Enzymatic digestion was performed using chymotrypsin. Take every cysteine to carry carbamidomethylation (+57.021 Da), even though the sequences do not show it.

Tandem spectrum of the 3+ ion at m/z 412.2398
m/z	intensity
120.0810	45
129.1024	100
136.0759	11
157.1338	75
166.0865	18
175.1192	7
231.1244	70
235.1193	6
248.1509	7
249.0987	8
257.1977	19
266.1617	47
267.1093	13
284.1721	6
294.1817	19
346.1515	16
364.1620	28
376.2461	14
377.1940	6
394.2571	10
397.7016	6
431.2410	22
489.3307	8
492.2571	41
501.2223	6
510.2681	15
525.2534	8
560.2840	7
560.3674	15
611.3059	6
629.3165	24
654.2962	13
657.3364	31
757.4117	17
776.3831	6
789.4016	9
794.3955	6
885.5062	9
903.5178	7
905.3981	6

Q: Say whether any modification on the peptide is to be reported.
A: Modifications to report: none.

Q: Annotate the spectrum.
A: 120.08 F immonium; 157.13 a2; 166.09 y1; 294.18 y2; 346.15 int HPE-H2O; 364.16 int HPE; 394.26 int KKH; 397.70 y6 2+; 431.24 y3; 492.26 int KHPE; 501.22 int HPEH; 560.28 y4; 560.37 b5-H2O; 657.34 y5; 776.38 y6-H2O; 794.40 y6

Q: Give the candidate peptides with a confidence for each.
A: AIKKHPEHKF
Certainty: 0.99
Runners-up: n/a